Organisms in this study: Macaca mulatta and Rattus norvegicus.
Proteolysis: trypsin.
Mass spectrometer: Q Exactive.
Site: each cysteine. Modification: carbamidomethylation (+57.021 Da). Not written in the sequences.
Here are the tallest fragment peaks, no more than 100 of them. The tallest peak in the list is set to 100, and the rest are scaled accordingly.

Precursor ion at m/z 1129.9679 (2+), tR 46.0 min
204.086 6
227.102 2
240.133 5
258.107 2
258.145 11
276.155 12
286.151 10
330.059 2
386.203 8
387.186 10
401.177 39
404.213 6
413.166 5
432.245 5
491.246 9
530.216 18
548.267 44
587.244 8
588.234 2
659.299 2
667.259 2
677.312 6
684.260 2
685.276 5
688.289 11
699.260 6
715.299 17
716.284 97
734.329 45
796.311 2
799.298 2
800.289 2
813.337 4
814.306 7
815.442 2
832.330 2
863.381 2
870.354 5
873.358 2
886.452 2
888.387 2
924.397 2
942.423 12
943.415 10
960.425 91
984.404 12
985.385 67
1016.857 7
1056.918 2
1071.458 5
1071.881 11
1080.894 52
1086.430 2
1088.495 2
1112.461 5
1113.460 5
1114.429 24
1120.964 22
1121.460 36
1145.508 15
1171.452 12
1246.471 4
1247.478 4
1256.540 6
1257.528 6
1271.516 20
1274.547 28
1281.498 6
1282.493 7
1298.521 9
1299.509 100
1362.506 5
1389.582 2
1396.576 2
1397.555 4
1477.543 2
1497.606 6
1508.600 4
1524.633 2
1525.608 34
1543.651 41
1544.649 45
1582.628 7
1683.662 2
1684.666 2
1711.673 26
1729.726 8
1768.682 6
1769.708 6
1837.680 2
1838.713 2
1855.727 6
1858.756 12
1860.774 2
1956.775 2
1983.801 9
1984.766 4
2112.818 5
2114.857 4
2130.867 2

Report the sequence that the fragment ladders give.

The uncharged mass of the precursor at m/z 1129.9679 (2+) is 2257.921 Da.

With water plus a proton (19.018) as the starting point, the y ladder from the C-terminus reads:
y2 276.155: +257.137 = a mass that would fit E + K, or R + T
y3 404.213: +128.058 = Q
y4 491.246: +87.033 = S
y5 548.267: +57.021 = G
y6 677.312: +129.045 = E
y7 734.329: +57.017 = G
y8 863.381: +129.052 = E
y9 960.425: +97.044 = P
y10 1088.495: +128.070 = Q
y11 1145.508: +57.013 = G
y12 1274.547: +129.039 = E
y13 1389.582: +115.035 = D
y15 1543.651: +154.069 = a mass that would fit G + P
y ion 1729.726: +186.075 = a mass that would fit W, or A + D, or E + G
y ion 1858.756: +129.030 = E
MH+ exceeds the last y ion by 400.17, corresponding to unidentified residues

b ladder, read from the N-terminal end, beginning with a proton (1.007):
b2 286.151: +285.144 = a mass that would fit E + R, or V + W
b3 401.177: +115.026 = D
b4 530.216: +129.039 = E
b5 587.244: +57.028 = G
b6 716.284: +129.040 = E
b7 813.337: +97.053 = P
b8 870.354: +57.017 = G
b9 985.385: +115.031 = D
b10 1114.429: +129.044 = E
b11 1171.452: +57.023 = G
b12 1299.509: +128.057 = Q
b13 1396.576: +97.067 = P
b14 1525.608: +129.032 = E
b15 1582.628: +57.020 = G
b16 1711.673: +129.045 = E
b17 1768.682: +57.009 = G
b18 1855.727: +87.045 = S
b19 1983.801: +128.074 = Q
Final b -> MH+ less water: 257.12 = a mass that would fit A + W, or E + Q

Partial sequence: [285.144]DEGEPGDEGQPEGEGSQ[257.137].

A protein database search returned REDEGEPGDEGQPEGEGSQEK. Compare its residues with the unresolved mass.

RE weighs 285.144, for the gap of 285.144.
EK weighs 257.138, for the gap of 257.137.
The whole peptide comes to 2257.921 Da, against 2257.921 measured.

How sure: 99%
Annotation:
276.155 y2 +EK
404.213 y3 +Q
491.246 y4 +S
548.267 y5 +G
677.312 y6 +E
734.329 y7 +G
863.381 y8 +E
960.425 y9 +P
1088.495 y10 +Q
1145.508 y11 +G
1274.547 y12 +E
1389.582 y13 +D
1543.651 y15 +PG
1729.726 y17 +GE
1858.756 y18 +E
286.151 b2 +RE
401.177 b3 +D
530.216 b4 +E
587.244 b5 +G
716.284 b6 +E
813.337 b7 +P
870.354 b8 +G
985.385 b9 +D
1114.429 b10 +E
1171.452 b11 +G
1299.509 b12 +Q
1396.576 b13 +P
1525.608 b14 +E
1582.628 b15 +G
1711.673 b16 +E
1768.682 b17 +G
1855.727 b18 +S
1983.801 b19 +Q
2112.818 b20 +E
1056.918 b20++
258.145 y2-H2O
386.203 y3-H2O
387.186 y3-NH3
659.299 y6-H2O
942.423 y9-H2O
943.415 y9-NH3
1071.458 y10-NH3
1256.540 y12-H2O
1257.528 y12-NH3
715.299 y14-NH3++
1956.775 y19-NH3
699.260 b6-NH3
796.311 b7-NH3
1281.498 b12-H2O
1282.493 b12-NH3
1508.600 b14-NH3
1838.713 b18-NH3
688.289 a6
1086.430 a10
1271.516 a12
1497.606 a14
1120.964 precursor-H2O++
1121.460 precursor-NH3++
227.102 EP internal
258.107 QE internal
413.166 EGEP internal
1544.649 y15 isotope